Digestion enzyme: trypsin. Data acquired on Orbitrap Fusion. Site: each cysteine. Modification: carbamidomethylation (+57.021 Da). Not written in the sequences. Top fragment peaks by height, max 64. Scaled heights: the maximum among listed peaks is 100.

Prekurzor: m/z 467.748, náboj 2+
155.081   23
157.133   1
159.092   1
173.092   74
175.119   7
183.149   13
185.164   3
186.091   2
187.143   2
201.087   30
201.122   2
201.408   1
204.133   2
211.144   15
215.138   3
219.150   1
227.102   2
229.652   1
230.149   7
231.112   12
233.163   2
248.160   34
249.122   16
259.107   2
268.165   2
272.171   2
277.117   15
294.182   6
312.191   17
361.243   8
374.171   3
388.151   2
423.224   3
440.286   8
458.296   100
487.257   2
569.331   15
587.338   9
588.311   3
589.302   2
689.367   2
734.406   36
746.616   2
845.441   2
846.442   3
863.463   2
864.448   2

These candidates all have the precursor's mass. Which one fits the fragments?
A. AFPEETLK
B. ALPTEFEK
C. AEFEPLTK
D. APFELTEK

AEFEPLTK, candidate C. Tally of matched b and y ions: 2 for A, 2 for B, 7 for C and 1 for D.

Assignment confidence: near certain
Explained peaks:
  458.296 y4
  173.092 a2
  734.406 y6
  248.160 y2
  201.087 b2
  312.191 internal PLT
  249.122 internal EF-CO
  211.144 internal PL
  569.331 y5-H2O
  277.117 internal EF
  183.149 internal PL-CO
  587.338 y5
  440.286 y4-H2O
  361.243 y3
  230.149 y2-H2O
  294.182 internal PLT-H2O
  215.138 internal LT
  374.171 internal FEP
  423.224 y7-H2O²⁺
  845.441 y7-H2O
  487.257 internal FEPL
  187.143 internal LT-CO
  227.102 internal EP
  259.107 internal EF-H2O
  229.652 y4²⁺